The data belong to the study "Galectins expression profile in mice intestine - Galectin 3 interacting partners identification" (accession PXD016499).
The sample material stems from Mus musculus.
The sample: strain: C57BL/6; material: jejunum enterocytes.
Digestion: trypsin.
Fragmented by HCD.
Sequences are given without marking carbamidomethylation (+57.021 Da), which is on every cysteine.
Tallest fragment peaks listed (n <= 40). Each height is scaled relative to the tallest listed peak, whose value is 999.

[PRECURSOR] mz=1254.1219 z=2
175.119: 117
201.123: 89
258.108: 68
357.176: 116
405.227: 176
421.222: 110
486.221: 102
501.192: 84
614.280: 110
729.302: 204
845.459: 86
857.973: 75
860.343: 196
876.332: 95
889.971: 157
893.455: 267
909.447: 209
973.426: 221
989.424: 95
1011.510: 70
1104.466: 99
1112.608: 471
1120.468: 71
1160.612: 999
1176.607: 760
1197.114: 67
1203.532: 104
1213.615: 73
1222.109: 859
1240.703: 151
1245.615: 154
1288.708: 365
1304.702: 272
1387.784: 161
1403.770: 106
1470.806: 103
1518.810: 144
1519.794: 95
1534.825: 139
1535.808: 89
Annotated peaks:
1176.607,y10
1112.608,y10-CH4SO
1304.702,y11
973.426,b9
909.447,y7
729.302,b7
860.343,b8
889.971,y15++
1245.615,prec-NH3++
1240.703,y11-CH4SO
175.119,y1
357.176,b3
614.280,b6
421.222,y3
1403.770,y12
1203.532,b11
1470.806,y13-CH4SO
486.221,b4
1104.466,b10
201.123,a2
857.973,y15-CH4SO++
1011.510,y18++
258.108,internal-QE
Proposed peptide: DIQEGADMLMVKPGLPYLDM(ox)VR, likely, 80%; alternatively DIQEGADM(ox)LMVKPGLPYLDMVR, long shot, 10%; alternatively DIQEGADMLM(ox)VKPGLPYLDMVR, long shot, 5%
Localization is not certain.
Protein match: Delta-aminolevulinic acid dehydratase (Alad, P10518); Taxon: Mus musculus; Measured neutral mass: 2506.229 Da